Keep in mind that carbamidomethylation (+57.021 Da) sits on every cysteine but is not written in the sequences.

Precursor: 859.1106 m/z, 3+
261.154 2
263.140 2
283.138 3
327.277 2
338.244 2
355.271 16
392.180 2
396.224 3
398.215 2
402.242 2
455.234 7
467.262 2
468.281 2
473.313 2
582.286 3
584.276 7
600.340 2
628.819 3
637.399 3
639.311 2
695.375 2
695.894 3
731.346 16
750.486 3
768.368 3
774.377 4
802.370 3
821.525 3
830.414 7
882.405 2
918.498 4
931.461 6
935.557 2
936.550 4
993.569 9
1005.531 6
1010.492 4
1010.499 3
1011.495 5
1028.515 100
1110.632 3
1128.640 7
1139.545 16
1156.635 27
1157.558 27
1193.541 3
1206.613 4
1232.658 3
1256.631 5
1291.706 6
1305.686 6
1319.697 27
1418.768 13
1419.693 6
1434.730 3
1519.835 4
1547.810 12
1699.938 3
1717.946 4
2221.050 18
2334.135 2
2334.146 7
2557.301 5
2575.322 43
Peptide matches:
#1 KILPGQLADGYYVEPTVFEGHNK, probability 99%
PTMs: none
Chemical formula: C119H179N29O35
Calculated mass: 2574.3118 Da
Matched intensity: 83%
Cleavages seen: 18 of 22
Source protein: Aldehyde dehydrogenase (CCNA_03695, A0A0H3CCV8)
Protein's organism: Caulobacter vibrioides
Neutral mass: 2574.310 Da
Order not shown by the fragments: K1-I2, P4-Q6, N22-K23
Peak assignments:
y2: 261.154
internal YV: 263.140
internal PGQ: 283.138
a3: 327.277
b3-NH3: 338.244
b3: 355.271
internal YVE: 392.180
internal LPGQ: 396.224
y3: 398.215
y4: 455.234
internal PGQLA: 467.262
internal PGQLAD: 582.286
y5: 584.276
y11++: 628.819
b6: 637.399
y6: 731.346
b7: 750.486
b8: 821.525
y7: 830.414
y8: 931.461
b9: 936.550
b10: 993.569
y9-H2O: 1010.499
y9-NH3: 1011.495
y9: 1028.515
a11: 1128.640
y10-H2O: 1139.545
b11: 1156.635
y10: 1157.558
y11: 1256.631
a12: 1291.706
b12: 1319.697
b13: 1418.768
y12: 1419.693
b14: 1547.810
y20: 2221.050
y21: 2334.135
precursor: 2575.322

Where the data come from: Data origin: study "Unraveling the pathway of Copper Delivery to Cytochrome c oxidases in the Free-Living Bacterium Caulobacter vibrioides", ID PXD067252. The sample originates from Caulobacter vibrioides NA1000. The study examines how Caulobacter vibrioides delivers copper to its aa3-type and cbb3-type cytochrome c oxidases, including the roles of the FixI ATPase, the PccA chaperone, CtaG and the outer membrane receptor TccA. Label-free proteomics compared whole-cell proteomes of wild type and Cu-trafficking or oxidase mutants, and of cells grown aerobically or microaerobically in PYE medium. Sample details: strain: NA1000; material: whole cells. Enzymatic digestion was performed using trypsin. The instrument was timsTOF Pro.